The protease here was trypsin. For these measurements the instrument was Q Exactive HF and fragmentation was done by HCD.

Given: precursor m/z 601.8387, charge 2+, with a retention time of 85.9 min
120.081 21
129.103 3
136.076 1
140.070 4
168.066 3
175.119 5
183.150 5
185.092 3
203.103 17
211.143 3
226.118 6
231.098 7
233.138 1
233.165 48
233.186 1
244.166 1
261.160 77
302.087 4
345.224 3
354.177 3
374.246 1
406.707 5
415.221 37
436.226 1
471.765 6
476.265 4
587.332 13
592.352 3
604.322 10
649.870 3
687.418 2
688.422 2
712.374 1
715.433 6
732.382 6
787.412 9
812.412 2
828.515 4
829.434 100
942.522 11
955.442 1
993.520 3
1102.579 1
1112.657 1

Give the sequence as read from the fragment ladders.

The neutral mass calculated from the precursor m/z 601.8387 and charge 2+ is 1201.663 Da.

Reading the y ions from the C-terminus, with water plus a proton (19.018) as the start:
y1 175.119: +156.101 = R
y3 345.224: +170.105 = maybe A + V, or G + L/I; order not shown
y4 476.265: +131.041 = M
y5 604.322: +128.057 = Q
y6 732.382: +128.060 = Q
y7 829.434: +97.052 = P
y8 942.522: +113.088 = L/I
Step from the final y ion to the whole peptide (MH+): 260.15 = maybe F + L/I; order not shown

Beginning at a proton (1.007), read the b ions from the N-terminus:
b2 261.160: +260.153 = maybe F + L/I; order not shown
b3 374.246: +113.086 = L/I

The steps fix {260.153}LPQQM{170.105}R, where a mass stands for residues that they leave open. L is written for L/I.

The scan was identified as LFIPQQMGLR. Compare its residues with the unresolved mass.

LF accounts for the 260.153 gap (calc. 260.152).
GL accounts for the 170.105 gap (calc. 170.106).
Whole peptide: calculated 1201.664 Da, measured 1201.663.

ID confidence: 99%
Assignments:
mz,ion
175.119,y1
345.224,y3
476.265,y4
604.322,y5
732.382,y6
829.434,y7
415.221,y7²⁺
942.522,y8
471.765,y8²⁺
261.160,b2
374.246,b3
812.412,y7-NH3
406.707,y7-NH3²⁺
233.165,a2
183.150,internal IP-CO
211.143,internal IP
226.118,internal PQ
354.177,internal PQQ
120.081,imm F
Likely interfering peptide: TEGSMDAGNLLKPMLAR, charge 3, m/z 601.97; its peaks: b2 231.098, y5 587.332, y6 715.433, y7 828.515, y10 1112.657